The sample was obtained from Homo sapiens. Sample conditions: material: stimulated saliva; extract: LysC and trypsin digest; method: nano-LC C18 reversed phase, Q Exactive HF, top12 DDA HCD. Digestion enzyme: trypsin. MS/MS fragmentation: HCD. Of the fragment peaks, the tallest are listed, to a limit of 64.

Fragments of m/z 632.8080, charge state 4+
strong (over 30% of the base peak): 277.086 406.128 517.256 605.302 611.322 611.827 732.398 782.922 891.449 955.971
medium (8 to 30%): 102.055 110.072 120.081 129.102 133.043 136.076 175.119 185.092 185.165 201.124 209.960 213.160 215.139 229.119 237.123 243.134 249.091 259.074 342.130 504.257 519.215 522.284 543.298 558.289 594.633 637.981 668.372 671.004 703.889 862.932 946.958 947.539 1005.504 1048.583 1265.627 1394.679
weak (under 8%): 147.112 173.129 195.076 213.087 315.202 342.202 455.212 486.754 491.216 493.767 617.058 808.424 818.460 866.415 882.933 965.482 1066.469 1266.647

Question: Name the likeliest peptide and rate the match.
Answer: M(+15.99)EEIVEGC(+57.02)TGALHILARDPMNR
Confidence in the match: 99%

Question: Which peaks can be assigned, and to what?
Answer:
| m/z | ion |
|---|---|
| 175.119 | y1 |
| 517.256 | y4 |
| 486.754 | y8++ |
| 543.298 | y9++ |
| 611.827 | y10++ |
| 668.372 | y11++ |
| 703.889 | y12++ |
| 732.398 | y13++ |
| 782.922 | y14++ |
| 522.284 | y14+++ |
| 862.932 | y15++ |
| 891.449 | y16++ |
| 594.633 | y16+++ |
| 955.971 | y17++ |
| 1005.504 | y18++ |
| 277.086 | b2 |
| 406.128 | b3 |
| 519.215 | b4 |
| 882.933 | y16-NH3++ |
| 946.958 | y17-H2O++ |
| 213.087 | b2-CH4SO |
| 259.074 | b2-H2O |
| 342.130 | b3-CH4SO |
| 455.212 | b4-CH4SO |
| 249.091 | a2 |
| 491.216 | a4 |
| 185.165 | internal IV-CO |
| 201.124 | internal VE-CO |
| 213.160 | internal IV |
| 215.139 | internal EI-CO |
| 229.119 | internal VE |
| 243.134 | internal EI |
| 342.202 | internal EIV |
| 102.055 | E immonium |
| 110.072 | H immonium |
| 133.043 | C(cam) immonium |

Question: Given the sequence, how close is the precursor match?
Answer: The theoretical m/z is 632.8068, which gives an error of +1.9 ppm.

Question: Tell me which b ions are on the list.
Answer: b2, b3 and b4.

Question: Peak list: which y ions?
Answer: y1, y4, y8, y9, y10, y11, y12, y13, y14, y15, y16, y17 and y18.